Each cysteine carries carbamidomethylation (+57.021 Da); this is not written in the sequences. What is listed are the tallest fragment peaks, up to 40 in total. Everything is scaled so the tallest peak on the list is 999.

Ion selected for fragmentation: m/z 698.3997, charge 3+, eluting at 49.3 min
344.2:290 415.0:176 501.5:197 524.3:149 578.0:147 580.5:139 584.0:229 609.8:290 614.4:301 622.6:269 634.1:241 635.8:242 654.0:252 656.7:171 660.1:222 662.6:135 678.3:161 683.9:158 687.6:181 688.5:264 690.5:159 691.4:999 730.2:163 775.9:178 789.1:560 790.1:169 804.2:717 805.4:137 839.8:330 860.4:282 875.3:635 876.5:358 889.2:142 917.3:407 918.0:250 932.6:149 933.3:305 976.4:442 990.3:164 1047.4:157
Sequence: DLDAKFVKEATALGFLNLK
Est. probability: 0.99
Runners-up: none
PTMs: none; Chemical formula: C97H157N23O28; Mass error: +9.8 ppm; Bond coverage: 13 of 18; From protein: Phosphoserine aminotransferase (serC, A0A2T5IN74)
Interpreted peaks: [(415.0, "b4+"), (524.3, "y10++"), (584.0, "y16+++"), (609.8, "b11++"), (634.1, "y5+"), (660.1, "y18+++"), (691.4, "y6+"), (730.2, "b14++"), (775.9, "y14++"), (789.1, "b7+"), (790.1, "b7+ M+1"), (804.2, "y7+"), (805.4, "y7+ M+1"), (839.8, "y15++"), (860.4, "b16++"), (875.3, "y8+"), (876.5, "y8+ M+1"), (917.3, "b8+ or b17++"), (933.3, "y17++"), (976.4, "y9+"), (1047.4, "y10+")]

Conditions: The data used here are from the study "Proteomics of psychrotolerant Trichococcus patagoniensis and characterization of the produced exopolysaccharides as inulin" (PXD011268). Organism of origin: Trichococcus patagoniensis. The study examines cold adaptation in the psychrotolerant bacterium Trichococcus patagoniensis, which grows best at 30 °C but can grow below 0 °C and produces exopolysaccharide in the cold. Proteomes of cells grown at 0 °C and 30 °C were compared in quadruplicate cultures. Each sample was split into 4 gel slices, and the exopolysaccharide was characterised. Sample details: strain: DSM 18806T; material: cells; treatment: growth at 0 °C; extract: French press lysate, in-gel tryptic digest; fraction: gel slice c. The peptides result from digestion with trypsin. Instrument: LTQ Orbitrap; fragmentation: CID. Fragment m/z values are accurate only to about 0.5.